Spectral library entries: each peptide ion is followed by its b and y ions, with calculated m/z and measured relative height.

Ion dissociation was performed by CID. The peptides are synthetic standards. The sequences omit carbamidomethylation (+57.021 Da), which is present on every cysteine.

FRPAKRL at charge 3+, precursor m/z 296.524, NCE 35
132.102 2 y1
152.592 3 b2++
208.653 4 y3++
236.637 40 b4++
244.171 5 y4++
288.203 42 y2
304.177 34 b2
370.748 100 y6++
378.735 15 b6++
401.230 2 b3
416.298 46 y3
472.267 14 b4
487.335 26 y4
584.388 3 y5

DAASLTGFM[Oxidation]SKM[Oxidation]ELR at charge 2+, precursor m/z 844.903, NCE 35
288.203 40 y2
564.281 20 y4
616.294 20 b7
716.352 60 y12++
751.871 20 y13++
779.408 40 y6
787.389 100 y14++
926.443 20 y7
1073.512 20 y8
1130.533 80 y9
1231.581 80 y10
1401.603 20 b13

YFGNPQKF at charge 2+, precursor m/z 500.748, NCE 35
166.086 14 y1
294.181 12 y2
311.139 35 b2
368.160 7 b3
418.208 20 b7++
419.216 9 y7++
422.240 2 y3
482.203 59 b4
519.293 35 y4
579.256 2 b5
633.336 5 y5
690.357 100 y6
707.315 19 b6
835.410 26 b7
837.425 7 y7

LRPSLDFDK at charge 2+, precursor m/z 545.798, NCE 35
262.140 9 y2
270.192 13 b2
409.208 58 y3
411.206 2 y7++
454.277 1 b4
489.256 2 y8++
524.235 4 y4
567.361 6 b5
637.319 1 y5
682.388 100 b6
821.404 36 y7
829.457 19 b7
944.484 49 b8

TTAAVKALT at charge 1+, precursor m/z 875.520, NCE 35
345.177 3 b4
432.282 7 y4
444.245 12 b5
531.350 3 y5
572.340 6 b6
602.387 2 y6
643.377 40 b7
673.424 2 y7
756.461 100 b8
774.472 2 y8

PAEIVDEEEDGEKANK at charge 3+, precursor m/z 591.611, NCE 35
169.097 3 b2
230.648 2 y4++
261.156 2 y2
298.140 15 b3
323.680 12 y6++
332.193 5 y3
381.193 5 y7++
411.224 13 b4
445.714 5 y8++
460.288 9 y4
510.292 16 b5
574.757 38 y10++
625.319 9 b6
632.270 23 y11++
646.352 11 y6
681.805 56 y12++
721.320 8 b13++
738.347 49 y13++
754.362 8 b7
756.839 4 b14++
761.379 10 y7
802.868 100 y14++
813.860 8 b15++
838.386 62 y15++
883.404 6 b8
890.421 5 y8
1012.447 2 b9
1019.464 3 y9
1127.474 3 b10
1148.507 2 y10
1263.534 2 y11
1313.538 2 b12

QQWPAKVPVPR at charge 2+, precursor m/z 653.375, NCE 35
257.124 10 b2
272.172 8 y2
284.184 1 y5++
371.240 1 y3
432.277 21 y8++
443.204 21 b3
468.293 59 y4
517.793 2 b9++
525.316 45 y9++
540.257 2 b4
566.319 3 b10++
567.361 35 y5
589.346 13 y10++
611.294 5 b5
695.456 8 y6
739.389 2 b6
766.493 7 y7
838.457 6 b7
863.546 100 y8
1034.578 3 b9
1049.625 30 y9
1131.631 2 b10
1177.684 2 y10

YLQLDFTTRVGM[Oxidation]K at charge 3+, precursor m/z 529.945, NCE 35
277.155 17 b2
405.213 9 b3
450.238 1 y4
478.255 9 y8++
518.297 4 b4
535.769 4 y9++
592.311 29 y10++
633.324 2 b5
647.843 27 b11++
656.340 100 y11++
712.882 10 y12++

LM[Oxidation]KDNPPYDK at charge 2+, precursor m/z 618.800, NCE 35
261.127 19 b2
262.140 23 y2
358.176 12 b6++
389.222 27 b3
425.203 8 y3
488.740 46 y8++
504.249 54 b4
522.256 38 y4
545.747 23 b9++
562.258 69 y9++
715.344 23 b6
733.352 65 y6
812.397 12 b7
848.378 69 y7
975.460 23 b8
976.473 100 y8
1090.487 42 b9

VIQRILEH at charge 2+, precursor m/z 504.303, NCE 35
156.077 37 y1
249.163 14 b4++
285.119 10 y2
305.705 1 b5++
334.198 1 y5++
341.218 3 b3
362.247 2 b6++
398.203 10 y3
426.769 1 b7++
454.769 6 y7++
497.319 9 b4
511.287 3 y4
610.404 23 b5
723.488 42 b6
852.530 100 b7

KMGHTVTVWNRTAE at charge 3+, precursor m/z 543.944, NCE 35
219.098 6 y2
227.615 3 b4++
260.143 3 b2
278.139 4 b5++
295.648 4 y5++
320.145 3 y3
327.673 26 b6++
378.197 21 b7++
388.688 36 y6++
427.731 50 b8++
438.222 13 y7++
454.223 9 b4
476.246 10 y4
488.746 14 y8++
520.771 43 b9++
555.271 4 b5
577.792 10 b10++
588.804 3 y10++
590.289 46 y5
654.339 19 b6
655.843 16 b11++
657.333 3 y11++
685.844 10 y12++
706.367 26 b12++
741.885 80 b13++
751.364 39 y13++
755.387 10 b7
776.369 100 y6
854.455 19 b8
875.437 16 y7
976.485 33 y8

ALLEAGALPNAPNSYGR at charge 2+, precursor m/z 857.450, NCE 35
427.255 1 b4
498.292 2 b5
555.314 3 b6
608.807 5 y12++
626.351 16 b7
644.326 4 y13++
693.331 13 y6
708.847 1 y14++
739.435 57 b8
764.369 3 y7
765.389 3 y15++
878.411 2 y8
950.531 2 b10
975.464 100 y9
1021.568 10 b11
1088.548 14 y10
1159.585 4 y11
1216.607 6 y12
1287.644 2 y13
1482.759 3 b15

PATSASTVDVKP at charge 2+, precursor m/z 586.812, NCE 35
169.097 3 b2
244.166 33 y2
270.145 8 b3
343.234 38 y3
357.177 4 b4
428.214 12 b5
452.243 2 y9++
458.261 13 y4
502.767 5 y10++
515.246 10 b6
529.280 19 b11++
538.285 13 y11++
557.329 11 y5
616.294 3 b7
658.377 8 y6
715.362 14 b8
745.409 29 y7
816.446 13 y8
830.389 85 b9
903.478 14 y9
929.457 100 b10
1004.526 32 y10
1057.552 44 b11
1075.563 5 y11

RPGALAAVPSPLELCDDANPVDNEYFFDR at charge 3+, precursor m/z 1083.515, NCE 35
437.214 13 y3
438.698 2 y6++
495.304 1 b5
566.341 3 b6
584.283 20 y4
630.359 2 b13++
637.378 13 b7
651.293 17 y10++
686.901 3 b14++
708.315 14 y11++
736.446 48 b8
747.346 21 y5
766.916 4 b15++
824.430 2 b16++
833.499 1 b9
876.389 10 y6
881.943 9 b17++
917.462 32 b18++
920.531 11 b10
938.876 4 y15++
974.483 100 b19++
990.432 15 y7
995.418 6 y16++
1023.010 7 b20++
1059.939 2 y17++
1072.544 19 b21++
1105.458 27 y8
1130.668 19 b12
1165.008 4 y19++
1187.079 8 b23++
1204.527 4 y9
1251.600 24 b24++
1257.050 25 y21++
1259.711 9 b13
1301.580 76 y10
1306.584 6 y22++
1333.132 34 b25++
1372.795 5 b14
1377.621 1 y24++
1406.666 32 b26++
1415.623 15 y11
1434.163 1 y25++
1480.200 17 b27++
1486.660 3 y12
1532.825 2 b15
1537.714 10 b28++
1601.687 2 y13
1716.714 2 y14
1762.879 1 b17
1833.916 3 b18
1876.744 1 y15
1947.959 6 b19